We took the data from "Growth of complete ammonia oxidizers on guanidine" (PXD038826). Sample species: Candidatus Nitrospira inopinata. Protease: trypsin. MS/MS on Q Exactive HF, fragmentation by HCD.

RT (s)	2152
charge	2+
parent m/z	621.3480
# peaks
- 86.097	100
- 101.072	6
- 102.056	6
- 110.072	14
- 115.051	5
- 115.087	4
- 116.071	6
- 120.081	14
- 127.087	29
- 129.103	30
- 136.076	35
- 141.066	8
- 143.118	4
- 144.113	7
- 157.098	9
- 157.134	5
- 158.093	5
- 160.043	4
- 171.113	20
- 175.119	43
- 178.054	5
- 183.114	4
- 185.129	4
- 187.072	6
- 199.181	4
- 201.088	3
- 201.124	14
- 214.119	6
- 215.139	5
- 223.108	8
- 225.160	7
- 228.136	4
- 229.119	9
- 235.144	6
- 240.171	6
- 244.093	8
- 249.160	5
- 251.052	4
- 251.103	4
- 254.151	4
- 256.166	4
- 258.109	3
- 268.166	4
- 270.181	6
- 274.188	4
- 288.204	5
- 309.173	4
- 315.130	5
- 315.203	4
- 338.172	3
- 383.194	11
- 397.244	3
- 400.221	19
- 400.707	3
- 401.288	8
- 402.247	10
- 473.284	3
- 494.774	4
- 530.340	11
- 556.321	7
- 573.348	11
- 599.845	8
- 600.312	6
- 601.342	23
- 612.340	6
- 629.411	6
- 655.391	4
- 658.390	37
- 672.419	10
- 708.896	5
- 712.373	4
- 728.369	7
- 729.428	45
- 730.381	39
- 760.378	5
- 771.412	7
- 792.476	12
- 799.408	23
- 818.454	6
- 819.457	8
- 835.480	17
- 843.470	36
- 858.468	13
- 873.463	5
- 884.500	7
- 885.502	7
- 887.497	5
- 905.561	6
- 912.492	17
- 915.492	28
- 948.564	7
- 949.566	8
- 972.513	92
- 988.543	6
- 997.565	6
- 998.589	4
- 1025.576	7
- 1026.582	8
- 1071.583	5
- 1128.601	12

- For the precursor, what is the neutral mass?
  The calculation (m/z − 1.00728) × 2 returns 1240.681 Da.

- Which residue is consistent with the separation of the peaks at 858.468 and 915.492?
  gap=57.024; residue=glycine (G); residue mass=57.021

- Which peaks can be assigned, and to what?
  86.097  imm L/I
102.056  imm E
143.118  a2
158.093  y1-NH3
171.113  b2
175.119  y1
214.119  int GVG
244.093  int GGE
258.109  int GEA
270.181  b3
288.204  y2
315.130  int GGEA
401.288  y3
612.340  prec-H2O++
658.390  y6
729.428  y7
858.468  y8
915.492  y9
972.513  y10
1071.583  y11
1128.601  y12

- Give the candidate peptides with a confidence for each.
    LGVGGEAGAELLR (99%)

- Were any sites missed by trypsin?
  Zero.

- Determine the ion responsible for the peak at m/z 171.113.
  The ion b2 gives the peak at m/z 171.113; it corresponds to the first 2 residues (LG), charge 1+.

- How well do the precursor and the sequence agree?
  Theoretical m/z = 621.3461, thus error = +3.1 ppm.